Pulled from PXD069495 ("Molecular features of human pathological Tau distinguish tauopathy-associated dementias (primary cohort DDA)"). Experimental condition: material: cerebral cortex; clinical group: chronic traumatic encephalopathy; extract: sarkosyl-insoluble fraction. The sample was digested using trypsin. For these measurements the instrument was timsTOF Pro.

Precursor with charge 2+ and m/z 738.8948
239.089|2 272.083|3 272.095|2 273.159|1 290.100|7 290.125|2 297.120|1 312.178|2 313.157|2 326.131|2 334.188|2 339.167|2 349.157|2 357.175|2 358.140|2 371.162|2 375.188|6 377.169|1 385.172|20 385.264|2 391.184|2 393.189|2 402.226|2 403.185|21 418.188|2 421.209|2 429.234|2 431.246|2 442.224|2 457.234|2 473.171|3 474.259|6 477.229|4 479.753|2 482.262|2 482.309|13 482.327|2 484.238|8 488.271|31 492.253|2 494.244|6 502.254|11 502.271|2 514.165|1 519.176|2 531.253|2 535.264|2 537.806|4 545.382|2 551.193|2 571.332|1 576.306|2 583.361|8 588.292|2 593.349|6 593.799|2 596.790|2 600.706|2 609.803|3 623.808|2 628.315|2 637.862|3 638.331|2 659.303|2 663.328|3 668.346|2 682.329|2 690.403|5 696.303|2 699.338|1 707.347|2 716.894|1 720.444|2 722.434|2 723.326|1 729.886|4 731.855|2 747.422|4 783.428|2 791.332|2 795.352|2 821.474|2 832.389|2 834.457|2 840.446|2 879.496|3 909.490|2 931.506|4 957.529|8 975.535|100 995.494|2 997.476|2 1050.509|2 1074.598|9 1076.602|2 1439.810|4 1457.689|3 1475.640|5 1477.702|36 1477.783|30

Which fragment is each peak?
482.31 (y4+), 583.36 (y5+ +T), 821.47 (y7+ +TH), 975.54 (y9+ +PG), 488.27 (y9++), 1074.60 (y10+ +V), 537.81 (y10++), 637.86 (y12++ +SL), 290.10 (b3+ +SDS), 403.19 (b4+ +L), 502.25 (b5+ +V), 995.49 (b10+), 402.23 (y7-H2O++), 957.53 (y9-H2O+), 479.75 (y9-NH3++), 272.08 (b3-H2O+), 385.17 (b4-H2O+), 484.24 (b5-H2O+), 375.19 (a4+), 474.26 (a5+), 729.89 (precursor-H2O++), 393.19 (PGTH internal)

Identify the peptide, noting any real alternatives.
{"SDSLVPGTHTPPIR": "confident"}